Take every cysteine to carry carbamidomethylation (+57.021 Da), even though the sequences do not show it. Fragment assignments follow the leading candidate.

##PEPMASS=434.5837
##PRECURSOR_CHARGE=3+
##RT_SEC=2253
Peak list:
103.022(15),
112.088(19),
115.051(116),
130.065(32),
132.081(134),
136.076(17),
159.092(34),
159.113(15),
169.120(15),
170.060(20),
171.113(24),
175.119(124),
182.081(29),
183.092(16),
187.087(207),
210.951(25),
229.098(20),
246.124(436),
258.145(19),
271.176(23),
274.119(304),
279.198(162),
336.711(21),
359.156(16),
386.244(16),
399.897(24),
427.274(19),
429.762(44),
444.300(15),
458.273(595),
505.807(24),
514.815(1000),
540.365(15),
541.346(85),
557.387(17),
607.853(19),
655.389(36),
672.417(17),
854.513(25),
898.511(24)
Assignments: Imm-R-NH3 (112.088); Imm-W (159.092); internal-IG (171.113); y1 (175.119); a2 (246.124); internal-IGS (258.145); b2 (274.119); y4^2 (279.198); y5^2 (336.711); internal-GSVD (359.156); y6^2 (386.244); y3-NH3 (427.274); y7^2 (429.762); y3 (444.300); y8^2 (458.273); y9-H2O^2 (505.807); y9^2 (514.815); y4-NH3 (540.365); y4 (557.387); y10^2 (607.853); y5-NH3 (655.389); y5 (672.417); y8-NH3 (898.511)
ID: SWIGSVDILRR
Posterior probability: 0.99
Competing matches: none close
Mods: none
Chemical formula: C58H96N18O16
Calculated mass: 1300.7252 Da
Intensity explained: 79%
Backbone bonds with an ion: 9 of 10
Neutral mass: 1300.729 Da

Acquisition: Species: Homo sapiens. Experimental condition: strain: HUVEC; material: endothelial cell lysate immunoprecipitate; treatment: VEGF; time: 60 min; extract: control IP (mouse IgG); method: nanoLC-MS/MS Q Exactive, label-free DDA. MS2 fragmentation method: HCD.